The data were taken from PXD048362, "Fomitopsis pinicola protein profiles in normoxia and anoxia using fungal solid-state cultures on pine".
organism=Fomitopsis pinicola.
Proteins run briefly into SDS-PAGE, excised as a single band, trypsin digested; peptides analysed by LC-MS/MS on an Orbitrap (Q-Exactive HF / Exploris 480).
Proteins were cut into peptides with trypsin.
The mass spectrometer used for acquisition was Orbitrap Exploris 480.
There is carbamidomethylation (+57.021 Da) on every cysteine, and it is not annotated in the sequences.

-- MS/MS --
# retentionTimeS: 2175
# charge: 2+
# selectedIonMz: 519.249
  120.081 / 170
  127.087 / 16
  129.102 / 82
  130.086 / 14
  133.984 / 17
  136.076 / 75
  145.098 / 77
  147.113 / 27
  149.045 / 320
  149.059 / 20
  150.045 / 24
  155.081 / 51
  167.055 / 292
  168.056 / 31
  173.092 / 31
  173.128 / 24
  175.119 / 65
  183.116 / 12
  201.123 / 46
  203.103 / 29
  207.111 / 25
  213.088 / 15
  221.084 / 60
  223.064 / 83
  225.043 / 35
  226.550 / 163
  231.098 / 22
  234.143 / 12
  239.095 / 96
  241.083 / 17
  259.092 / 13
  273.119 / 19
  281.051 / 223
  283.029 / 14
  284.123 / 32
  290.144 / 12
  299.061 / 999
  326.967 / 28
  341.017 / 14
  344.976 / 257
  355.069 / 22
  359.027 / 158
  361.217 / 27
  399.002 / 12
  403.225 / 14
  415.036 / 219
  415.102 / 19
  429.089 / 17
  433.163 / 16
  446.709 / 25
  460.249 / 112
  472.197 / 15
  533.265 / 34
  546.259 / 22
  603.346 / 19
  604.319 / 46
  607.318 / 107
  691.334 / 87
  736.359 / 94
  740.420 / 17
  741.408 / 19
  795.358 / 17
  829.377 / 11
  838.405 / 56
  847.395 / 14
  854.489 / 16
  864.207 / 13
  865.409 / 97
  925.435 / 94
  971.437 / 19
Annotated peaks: 175.12 = y1 | 290.14 = y2 | 403.23 = y3 | 460.25 = y4 | 607.32 = y5 | 736.36 = y6 | 865.41 = y7 | 173.09 = b2 | 273.12 = y2-NH3 | 847.40 = y7-H2O | 155.08 = b2-H2O | 284.12 = b3-H2O | 145.10 = a2 | 120.08 = F immonium
Proposed sequence: ATEEFGLDR
ID confidence: 99%
Modified residues: none; Molecular formula: C44H68N12O17; Theoretical neutral mass: 1036.4825 Da; Explained intensity: 18%; Backbone bonds with an ion: 7 of 8; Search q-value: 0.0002; From protein: FAD/NAD-binding domain-containing protein (FOMPIDRAFT_153448, S8E134); Position in protein: 126-134; Precursor neutral mass: 1036.483 Da; Residues whose order the peaks leave open: A1-T2